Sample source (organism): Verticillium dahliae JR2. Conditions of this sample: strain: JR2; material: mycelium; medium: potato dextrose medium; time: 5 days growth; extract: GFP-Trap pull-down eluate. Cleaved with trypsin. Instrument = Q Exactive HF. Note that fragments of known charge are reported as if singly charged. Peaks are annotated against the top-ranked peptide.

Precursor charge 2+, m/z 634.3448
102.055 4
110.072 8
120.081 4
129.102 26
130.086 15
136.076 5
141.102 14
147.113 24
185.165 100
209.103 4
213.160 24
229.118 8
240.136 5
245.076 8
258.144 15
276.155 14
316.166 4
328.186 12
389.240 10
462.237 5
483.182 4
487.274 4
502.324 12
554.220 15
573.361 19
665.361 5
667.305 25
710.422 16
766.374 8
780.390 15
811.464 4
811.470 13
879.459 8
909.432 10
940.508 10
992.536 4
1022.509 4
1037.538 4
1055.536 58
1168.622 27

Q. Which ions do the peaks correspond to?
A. 147.11 = y1, 276.16 = y2, 389.24 = y3, 502.32 = y4, 573.36 = y5, 710.42 = y6, 811.46 = y7, 940.51 = y8, 1055.54 = y9, 1168.62 = y10, 213.16 = b2, 328.19 = b3, 766.37 = b7, 879.46 = b8, 992.54 = b9, 129.10 = y1-H2O, 130.09 = y1-NH3, 258.14 = y2-H2O, 185.17 = a2, 209.10 = int HA, 229.12 = int LD, 245.08 = int DE, 483.18 = int DETH, 102.06 = imm. E, 110.07 = imm. H

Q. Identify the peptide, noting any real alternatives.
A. VLDETHALLEK
Reliability: fairly high
Close rivals: none found